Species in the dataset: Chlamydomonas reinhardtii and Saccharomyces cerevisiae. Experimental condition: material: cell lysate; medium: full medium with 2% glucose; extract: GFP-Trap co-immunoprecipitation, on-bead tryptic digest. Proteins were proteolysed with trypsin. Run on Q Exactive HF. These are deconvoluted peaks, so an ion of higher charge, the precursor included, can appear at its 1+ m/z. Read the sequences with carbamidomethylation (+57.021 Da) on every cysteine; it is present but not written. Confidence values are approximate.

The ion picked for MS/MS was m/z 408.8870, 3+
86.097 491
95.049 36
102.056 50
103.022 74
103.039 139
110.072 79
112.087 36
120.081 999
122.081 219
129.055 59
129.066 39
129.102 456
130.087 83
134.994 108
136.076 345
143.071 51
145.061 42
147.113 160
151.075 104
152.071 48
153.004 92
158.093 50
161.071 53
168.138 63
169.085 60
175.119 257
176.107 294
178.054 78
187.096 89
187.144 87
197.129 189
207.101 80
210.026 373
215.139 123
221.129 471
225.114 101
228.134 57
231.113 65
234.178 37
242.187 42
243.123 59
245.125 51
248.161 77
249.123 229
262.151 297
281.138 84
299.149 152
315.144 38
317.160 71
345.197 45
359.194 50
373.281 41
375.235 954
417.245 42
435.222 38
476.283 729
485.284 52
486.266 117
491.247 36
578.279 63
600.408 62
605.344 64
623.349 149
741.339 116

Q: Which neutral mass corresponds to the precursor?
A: Mass (neutral) 1223.639 Da, computed as (m/z − 1.00728) × 3.

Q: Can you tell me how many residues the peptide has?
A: 10 residues long.

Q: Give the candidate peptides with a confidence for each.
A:
1. ELLKYSNETK: confident

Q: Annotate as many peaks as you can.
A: 86.10 Imm-L/I, 102.06 a1+, 129.10 y1-H2O+, 130.09 y1-NH3+, 136.08 Imm-Y, 147.11 y1+, 215.14 a2+, 248.16 y2+, 359.19 y3-H2O+, 435.22 y7++, 491.25 y4+, 578.28 y5+, 741.34 y6+

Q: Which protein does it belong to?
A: Large ribosomal subunit protein uL1A (RPL1A, P0CX43, Saccharomyces cerevisiae), residues 15 to 24.

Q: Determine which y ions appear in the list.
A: y1, y2, y4, y5, y6 and y7.

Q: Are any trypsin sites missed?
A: The enzyme failed to cut after K4, giving a count of 1.